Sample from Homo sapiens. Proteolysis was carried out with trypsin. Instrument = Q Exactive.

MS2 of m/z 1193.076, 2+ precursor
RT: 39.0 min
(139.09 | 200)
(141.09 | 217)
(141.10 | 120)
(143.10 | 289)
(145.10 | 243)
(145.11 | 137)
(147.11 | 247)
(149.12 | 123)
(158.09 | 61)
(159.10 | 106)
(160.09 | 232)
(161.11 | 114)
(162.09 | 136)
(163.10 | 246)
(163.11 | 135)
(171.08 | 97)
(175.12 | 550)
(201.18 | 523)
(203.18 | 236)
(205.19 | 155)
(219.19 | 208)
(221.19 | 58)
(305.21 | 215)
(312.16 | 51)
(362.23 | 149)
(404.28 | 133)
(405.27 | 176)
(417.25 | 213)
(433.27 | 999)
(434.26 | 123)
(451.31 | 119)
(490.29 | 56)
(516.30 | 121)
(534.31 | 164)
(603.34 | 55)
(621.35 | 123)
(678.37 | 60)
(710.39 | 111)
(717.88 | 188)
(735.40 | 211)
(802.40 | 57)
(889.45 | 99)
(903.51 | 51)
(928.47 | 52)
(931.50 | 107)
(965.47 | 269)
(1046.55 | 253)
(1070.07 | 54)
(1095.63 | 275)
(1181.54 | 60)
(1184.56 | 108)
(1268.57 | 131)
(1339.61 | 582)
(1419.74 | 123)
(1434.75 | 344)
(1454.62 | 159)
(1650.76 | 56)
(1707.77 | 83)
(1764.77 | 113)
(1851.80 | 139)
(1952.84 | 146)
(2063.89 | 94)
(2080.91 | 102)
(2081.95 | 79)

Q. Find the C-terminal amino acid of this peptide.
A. That is arginine (R).

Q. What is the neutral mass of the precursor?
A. The value is 2384.137 Da, the product of (m/z − 1.00728) and 2.

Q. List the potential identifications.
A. (+304.21)-QTSGGPVDASSEYQQELER (near certain, 99%)

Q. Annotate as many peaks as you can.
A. y1-NH3 = 158.09, y1 = 175.12, internal-PVD = 312.16, a1 = 405.27, y3 = 417.25, b1 = 433.27, b2-H2O = 516.30, b2 = 534.31, b3-H2O = 603.34, b3 = 621.35, b4 = 678.37, b5 = 735.40, y6 = 802.40, a7 = 903.51, b7 = 931.50, y7 = 965.47, b8 = 1046.55, y9 = 1181.54, precursor-NH3^2+ = 1184.56, y10 = 1268.57, y11 = 1339.61, y12 = 1454.62, y14 = 1650.76, y15 = 1707.77, y16 = 1764.77, y17 = 1851.80, y18 = 1952.84, b17 = 2081.95

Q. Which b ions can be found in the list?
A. b1, b2, b3, b4, b5, b7, b8 and b17.

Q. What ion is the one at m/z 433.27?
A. The annotation at m/z 433.27 is b1, which stands for the first residue (Q), charge 1+.

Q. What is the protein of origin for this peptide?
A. ATP synthase peripheral stalk subunit F6, mitochondrial (ATP5PF, P18859), residues 55 to 73.

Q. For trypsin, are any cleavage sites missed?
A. No missed cleavages.